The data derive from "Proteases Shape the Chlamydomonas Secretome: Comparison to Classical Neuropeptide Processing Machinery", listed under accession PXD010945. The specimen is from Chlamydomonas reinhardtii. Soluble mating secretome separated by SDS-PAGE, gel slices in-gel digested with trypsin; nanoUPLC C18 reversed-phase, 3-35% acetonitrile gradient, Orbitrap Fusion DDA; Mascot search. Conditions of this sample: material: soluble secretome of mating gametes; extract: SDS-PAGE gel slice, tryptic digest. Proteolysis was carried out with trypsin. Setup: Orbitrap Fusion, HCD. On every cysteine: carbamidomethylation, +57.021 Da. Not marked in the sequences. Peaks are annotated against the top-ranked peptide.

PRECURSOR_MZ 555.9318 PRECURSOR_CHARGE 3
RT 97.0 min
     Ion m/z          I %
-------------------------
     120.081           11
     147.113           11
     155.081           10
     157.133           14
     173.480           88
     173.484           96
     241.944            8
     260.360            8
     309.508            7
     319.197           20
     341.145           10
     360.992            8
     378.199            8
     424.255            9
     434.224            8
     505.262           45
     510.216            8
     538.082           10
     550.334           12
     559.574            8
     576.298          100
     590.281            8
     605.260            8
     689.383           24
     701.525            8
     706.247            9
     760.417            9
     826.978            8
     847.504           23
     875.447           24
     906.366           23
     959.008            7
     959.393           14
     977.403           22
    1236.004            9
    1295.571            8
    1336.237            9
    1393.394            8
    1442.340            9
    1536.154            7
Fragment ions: 147.11 -> y1 +K | 319.20 -> y3 +TA | 434.22 -> y4 +D | 505.26 -> y5 +A | 576.30 -> y6 +A | 689.38 -> y7 +L | 760.42 -> y8 +A | 875.45 -> y9 +D | 155.08 -> b2 +GP | 906.37 -> b8 | 977.40 -> b9 +A | 959.39 -> b9-18 | 120.08 -> imm F
Sequence: GPVTCFEDALAADTAK - 99%
Elemental formula: C71H112N18O26S; Intensity explained: 44%; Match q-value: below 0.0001; From protein: Glutamate-1-semialdehyde 2,1-aminomutase, chloroplastic (GSA, Q39566); Location: 400-415; Observed mass: 1664.774 Da